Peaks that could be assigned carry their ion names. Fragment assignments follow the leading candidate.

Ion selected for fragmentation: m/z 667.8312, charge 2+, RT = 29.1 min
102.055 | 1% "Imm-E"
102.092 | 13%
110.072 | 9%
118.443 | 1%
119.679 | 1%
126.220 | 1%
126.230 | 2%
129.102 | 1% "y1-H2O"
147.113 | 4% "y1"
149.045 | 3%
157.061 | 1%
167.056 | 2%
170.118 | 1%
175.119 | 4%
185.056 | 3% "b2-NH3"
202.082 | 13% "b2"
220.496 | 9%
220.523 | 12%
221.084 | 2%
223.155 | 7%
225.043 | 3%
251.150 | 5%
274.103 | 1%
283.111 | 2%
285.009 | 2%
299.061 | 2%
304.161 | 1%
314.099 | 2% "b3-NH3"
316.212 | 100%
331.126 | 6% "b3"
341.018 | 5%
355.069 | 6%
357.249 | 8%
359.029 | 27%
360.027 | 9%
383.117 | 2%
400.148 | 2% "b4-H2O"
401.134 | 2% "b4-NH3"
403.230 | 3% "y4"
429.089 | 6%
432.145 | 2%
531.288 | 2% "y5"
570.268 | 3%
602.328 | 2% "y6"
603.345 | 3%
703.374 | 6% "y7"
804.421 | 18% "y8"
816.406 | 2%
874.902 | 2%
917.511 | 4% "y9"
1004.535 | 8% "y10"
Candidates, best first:
  SNESITTAQGAQK, very strong, 99%
Modifications: none
Chemical formula: C53H91N17O23
Calculated monoisotopic mass: 1333.6474 Da
Error: +0.4 ppm
Explained intensity: 23%
Bonds covered: 9 of 12
Organism: Drosophila melanogaster
Observed mass: 1333.648 Da
Order not fixed by the main ion series: S1-N2, G10-Q12

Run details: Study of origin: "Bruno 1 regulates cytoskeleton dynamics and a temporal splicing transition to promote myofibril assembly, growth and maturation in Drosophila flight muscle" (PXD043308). Biological source: Drosophila melanogaster. The peptides come from proteins digested with trypsin. Measured on Q Exactive HF (HCD).